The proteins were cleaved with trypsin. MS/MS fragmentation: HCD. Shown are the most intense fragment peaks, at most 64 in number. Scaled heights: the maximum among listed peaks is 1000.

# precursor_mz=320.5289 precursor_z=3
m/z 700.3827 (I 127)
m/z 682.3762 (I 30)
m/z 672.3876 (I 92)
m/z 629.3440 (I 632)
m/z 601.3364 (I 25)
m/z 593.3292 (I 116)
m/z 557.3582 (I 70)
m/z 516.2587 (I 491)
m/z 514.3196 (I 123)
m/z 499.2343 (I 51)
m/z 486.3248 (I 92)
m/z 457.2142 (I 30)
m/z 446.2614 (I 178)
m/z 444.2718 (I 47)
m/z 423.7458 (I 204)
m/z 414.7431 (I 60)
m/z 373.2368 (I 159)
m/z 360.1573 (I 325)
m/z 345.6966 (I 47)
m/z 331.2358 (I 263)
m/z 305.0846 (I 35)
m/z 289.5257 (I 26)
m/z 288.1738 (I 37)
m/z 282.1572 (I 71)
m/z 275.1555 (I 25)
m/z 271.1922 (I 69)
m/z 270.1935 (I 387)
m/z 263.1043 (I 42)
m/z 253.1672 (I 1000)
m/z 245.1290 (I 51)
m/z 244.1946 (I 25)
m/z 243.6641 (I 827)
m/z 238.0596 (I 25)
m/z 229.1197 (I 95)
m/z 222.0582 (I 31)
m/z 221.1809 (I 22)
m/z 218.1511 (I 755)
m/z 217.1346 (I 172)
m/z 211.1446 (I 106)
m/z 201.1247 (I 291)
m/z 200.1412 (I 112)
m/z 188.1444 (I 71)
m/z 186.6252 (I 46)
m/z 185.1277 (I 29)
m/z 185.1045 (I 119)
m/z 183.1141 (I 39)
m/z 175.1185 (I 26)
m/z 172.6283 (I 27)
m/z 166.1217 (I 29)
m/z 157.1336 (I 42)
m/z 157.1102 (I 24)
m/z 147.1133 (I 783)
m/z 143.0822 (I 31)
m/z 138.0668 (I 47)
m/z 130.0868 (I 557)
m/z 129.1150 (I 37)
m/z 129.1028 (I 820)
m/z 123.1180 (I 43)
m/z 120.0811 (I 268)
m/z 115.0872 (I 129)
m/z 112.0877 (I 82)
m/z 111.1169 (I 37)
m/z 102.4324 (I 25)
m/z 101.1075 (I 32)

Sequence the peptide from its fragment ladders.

The precursor, m/z 320.5289 with charge state 3+, has neutral mass 958.565 Da.

Beginning at water plus a proton (19.018), read the y ions from the C-terminus:
y1 147.1133: +128.0955 = K
y2 218.1511: +71.0378 = A
y3 331.2358: +113.0847 = L/I
y4 446.2614: +115.0256 = D
y5 593.3292: +147.0678 = F
Spacing between the final y ion and MH+: 366.24 = an unread stretch

b ladder (N-terminus first), start = proton (1.007):
b2 270.1935: +269.1862 = possibly L/I + R
b4 514.3196: +244.1261 = possibly F + P, or L/I + M
b5 629.3440: +115.0244 = D
From the last b ion to the whole peptide (MH+, less water): 312.22 = maybe R + R

Between the cleavages of b 270.1935 and y 593.3292, by the precursor mass: 97.06 = P

That gives (269.1862 Da)PFDLAK; these steps do not settle the rest. Read L as L or I.

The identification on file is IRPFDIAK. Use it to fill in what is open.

IR accounts for the 269.1862 gap (calc. 269.185).
Peptide mass: 958.560 Da (calculated).

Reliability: high
Marked peaks:
101.1075 immonium K
112.0877 immonium R-17
120.0811 immonium F
129.1028 y1-18
129.1150 immonium R
130.0868 y1-17
147.1133 y1
157.1336 int. IA-28
166.1217 y3^2
185.1277 int. IA
200.1412 y2-18
201.1247 y2-17
217.1346 int. PF-28
218.1511 y2
229.1197 int. DI
245.1290 int. PF
253.1672 b2-17
263.1043 int. FD
270.1935 b2
331.2358 y3
345.6966 y6^2
360.1573 int. PFD
414.7431 y7-18^2
423.7458 y7^2
446.2614 y4
486.3248 a4
514.3196 b4
516.2587 int. RPFD
593.3292 y5
629.3440 b5